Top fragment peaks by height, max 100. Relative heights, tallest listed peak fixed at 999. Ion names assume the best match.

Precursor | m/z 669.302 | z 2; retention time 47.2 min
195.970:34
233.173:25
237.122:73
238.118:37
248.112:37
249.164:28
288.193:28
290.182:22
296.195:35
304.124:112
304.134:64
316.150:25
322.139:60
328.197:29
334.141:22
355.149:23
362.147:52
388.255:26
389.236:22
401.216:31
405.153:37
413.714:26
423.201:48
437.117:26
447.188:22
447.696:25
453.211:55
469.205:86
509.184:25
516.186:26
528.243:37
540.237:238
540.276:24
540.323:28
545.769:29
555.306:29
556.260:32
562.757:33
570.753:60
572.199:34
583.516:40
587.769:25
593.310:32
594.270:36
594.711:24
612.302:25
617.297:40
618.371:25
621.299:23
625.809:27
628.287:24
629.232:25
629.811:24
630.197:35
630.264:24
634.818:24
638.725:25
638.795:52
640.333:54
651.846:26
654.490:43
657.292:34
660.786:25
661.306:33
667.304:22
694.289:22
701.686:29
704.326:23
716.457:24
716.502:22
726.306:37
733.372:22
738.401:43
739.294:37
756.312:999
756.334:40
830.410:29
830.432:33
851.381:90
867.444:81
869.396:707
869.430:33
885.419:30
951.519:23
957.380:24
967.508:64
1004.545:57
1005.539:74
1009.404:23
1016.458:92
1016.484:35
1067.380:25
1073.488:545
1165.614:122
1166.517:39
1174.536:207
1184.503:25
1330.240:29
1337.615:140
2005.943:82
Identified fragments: 237.12 = a2 | 304.13 = b3-H2O | 322.14 = b3 | 453.21 = y3 | 469.21 = b4 | 528.24 = y9-H2O 2+ | 540.24 = y4 | 587.77 = y10 2+ | 660.79 = prec-NH3 2+ | 739.29 = y6-NH3 | 756.31 = y6 | 851.38 = y7-H2O | 869.40 = y7 | 1016.46 = y8 | 1073.49 = y9 | 1174.54 = y10
Possible peptides:
* YTGFLSESYDR | confident, 99%
Formula: C60H84N14O21
Matched intensity: 52%
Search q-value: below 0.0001
Residues the ladder does not order: S6-E7, Y9-R11

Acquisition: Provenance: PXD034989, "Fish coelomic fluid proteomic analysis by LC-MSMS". Cleavage enzyme: trypsin. The peptides were measured on timsTOF Pro.